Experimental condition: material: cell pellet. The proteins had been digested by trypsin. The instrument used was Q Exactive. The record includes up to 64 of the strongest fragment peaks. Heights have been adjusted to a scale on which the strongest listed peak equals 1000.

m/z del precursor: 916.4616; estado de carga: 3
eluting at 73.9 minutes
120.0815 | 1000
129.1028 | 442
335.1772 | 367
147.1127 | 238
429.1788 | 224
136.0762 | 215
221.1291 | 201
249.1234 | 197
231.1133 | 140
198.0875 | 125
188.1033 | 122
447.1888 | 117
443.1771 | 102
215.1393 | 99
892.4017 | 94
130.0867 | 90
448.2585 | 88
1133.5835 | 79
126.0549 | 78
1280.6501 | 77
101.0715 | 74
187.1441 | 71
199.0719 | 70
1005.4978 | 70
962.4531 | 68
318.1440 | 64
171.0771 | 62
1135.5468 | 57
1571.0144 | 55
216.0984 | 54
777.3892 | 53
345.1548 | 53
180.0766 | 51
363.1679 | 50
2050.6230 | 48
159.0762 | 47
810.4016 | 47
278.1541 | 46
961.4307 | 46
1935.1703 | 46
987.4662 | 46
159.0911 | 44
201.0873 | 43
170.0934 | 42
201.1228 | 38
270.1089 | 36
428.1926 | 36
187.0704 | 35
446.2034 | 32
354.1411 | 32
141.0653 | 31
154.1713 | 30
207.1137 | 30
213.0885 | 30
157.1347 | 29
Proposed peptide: QSFTFTIGTEQNLFKLDDDVIGMK - good, 90%
Modifications: none
Chemical formula: C123H191N29O40S
Calculated mass: 2746.3524 Da
Mass error: +3.9 ppm
Matched intensity: 74%
Cleavages seen: 11 of 23
Protein: Trigger factor (tig, A0AAE6M8H5)
Position in protein: 199-222
Stretches of unproven order: Q1-S2, T4-L13, D18-V20
Ion assignments:
147.1127  y1
278.1541  y2
335.1772  y3
448.2585  y4
777.3892  y7
892.4017  y8
1005.4978  y9
1133.5835  y10
1280.6501  y11
216.0984  b2
363.1679  b3
129.1028  y1-H2O
130.0867  y1-NH3
318.1440  y3-NH3
987.4662  y9-H2O
198.0875  b2-H2O
199.0719  b2-NH3
345.1548  b3-H2O
446.2034  b4-H2O
447.1888  b4-NH3
101.0715  a1
188.1033  a2
141.0653  int GT-H2O
159.0762  int GT
187.1441  int TI-CO
215.1393  int TI
221.1291  int FT-CO
231.1133  int FT-H2O
249.1234  int FT
120.0815  immonium F